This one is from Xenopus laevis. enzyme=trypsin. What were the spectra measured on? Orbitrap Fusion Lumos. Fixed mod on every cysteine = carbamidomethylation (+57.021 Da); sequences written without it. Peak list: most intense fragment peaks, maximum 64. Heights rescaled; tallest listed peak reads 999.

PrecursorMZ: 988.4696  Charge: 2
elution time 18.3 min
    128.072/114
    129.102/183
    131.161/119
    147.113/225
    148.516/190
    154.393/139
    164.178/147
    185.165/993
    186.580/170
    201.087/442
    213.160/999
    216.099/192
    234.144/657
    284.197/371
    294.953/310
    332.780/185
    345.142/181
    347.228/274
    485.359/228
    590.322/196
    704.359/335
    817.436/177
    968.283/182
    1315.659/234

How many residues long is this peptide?
Peptide length = 17 residues.

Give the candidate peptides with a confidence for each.
LVAESQECQNLNDQLSK (firm)

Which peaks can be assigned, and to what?
213.160	b2
185.165	a2
234.144	y2
201.087	internal-AE
284.197	b3
704.359	y6
347.228	y3
147.113	y1
590.322	y5
216.099	internal-SQ
129.102	y1-H2O
345.142	internal-ESQ
817.436	y7

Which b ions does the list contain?
b2 and b3.

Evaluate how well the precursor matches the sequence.
Calc. m/z 988.4731, error -3.6 ppm.